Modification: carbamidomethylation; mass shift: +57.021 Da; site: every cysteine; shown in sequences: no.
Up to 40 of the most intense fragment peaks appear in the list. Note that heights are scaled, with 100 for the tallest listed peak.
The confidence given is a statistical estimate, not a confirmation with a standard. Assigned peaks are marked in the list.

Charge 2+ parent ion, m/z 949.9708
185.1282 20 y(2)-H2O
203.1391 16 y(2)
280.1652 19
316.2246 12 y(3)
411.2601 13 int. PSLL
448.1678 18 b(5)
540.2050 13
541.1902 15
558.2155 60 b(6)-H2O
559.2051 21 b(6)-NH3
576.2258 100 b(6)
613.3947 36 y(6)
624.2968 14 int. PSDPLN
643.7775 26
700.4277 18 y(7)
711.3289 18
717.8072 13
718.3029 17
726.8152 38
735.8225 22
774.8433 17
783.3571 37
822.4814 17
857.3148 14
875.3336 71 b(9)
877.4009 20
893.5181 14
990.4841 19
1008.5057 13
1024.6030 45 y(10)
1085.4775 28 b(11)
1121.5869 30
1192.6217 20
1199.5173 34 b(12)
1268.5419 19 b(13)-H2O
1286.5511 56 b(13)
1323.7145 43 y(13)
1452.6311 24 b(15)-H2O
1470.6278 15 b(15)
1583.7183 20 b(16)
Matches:
1. TSGSDQPSDPLNSPSLLAL - 99%
Mods: none | Formula: C80H131N21O32 | Precursor error: +0.1 ppm | Share of listed intensity explained: 64% | Bond coverage: 9 of 18 | Observed mass: 1897.927 Da | Residues the ladder does not order: T1-D5, P7-D9, P10-L11, P14-S15, A18-L19

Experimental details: Recorded for this sample: run type: standard. Fragmentation: HCD. Sample: chemically synthesised peptides.